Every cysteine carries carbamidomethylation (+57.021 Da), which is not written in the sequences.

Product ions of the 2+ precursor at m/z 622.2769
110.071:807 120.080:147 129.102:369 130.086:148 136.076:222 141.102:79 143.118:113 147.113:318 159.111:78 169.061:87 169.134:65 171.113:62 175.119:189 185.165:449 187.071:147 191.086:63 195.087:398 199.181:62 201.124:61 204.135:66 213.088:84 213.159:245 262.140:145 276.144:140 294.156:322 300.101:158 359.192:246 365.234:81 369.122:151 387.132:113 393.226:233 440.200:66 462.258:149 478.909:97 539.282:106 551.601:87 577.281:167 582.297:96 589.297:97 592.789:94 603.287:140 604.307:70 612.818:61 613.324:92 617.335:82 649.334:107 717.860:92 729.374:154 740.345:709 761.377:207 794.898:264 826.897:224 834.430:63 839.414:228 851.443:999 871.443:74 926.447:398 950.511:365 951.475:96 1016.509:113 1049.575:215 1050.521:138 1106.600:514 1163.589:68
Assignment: EGMSVYDSLDK, probability 0.99
Modified residues: none
Molecular formula: C52H82N12O21S
Monoisotopic mass: 1242.5438 Da
Intensity explained: 27%
Cleavages seen: 8 of 10
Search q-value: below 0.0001
Measured neutral mass: 1242.539 Da
Ion assignments:
  147.113 y1+
  262.140 y2+
  462.258 y4+
  577.281 y5+
  740.345 y6+
  839.414 y7+
  926.447 y8+
  187.071 b2+
  129.102 y1-H2O+
  130.086 y1-NH3+
  169.061 b2-H2O+
  300.101 b3-H2O+
  387.132 b4-H2O+
  136.076 imm Y

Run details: Species listed for the study: Homo sapiens and Mus musculus. Sample conditions: strain: C57BL/6; material: cerebellum; genotype: Sacs knockout; extract: whole tissue lysate (8 M urea); method: Orbitrap Exploris 480. Peptides were generated by digestion with trypsin. Ion dissociation was performed by HCD.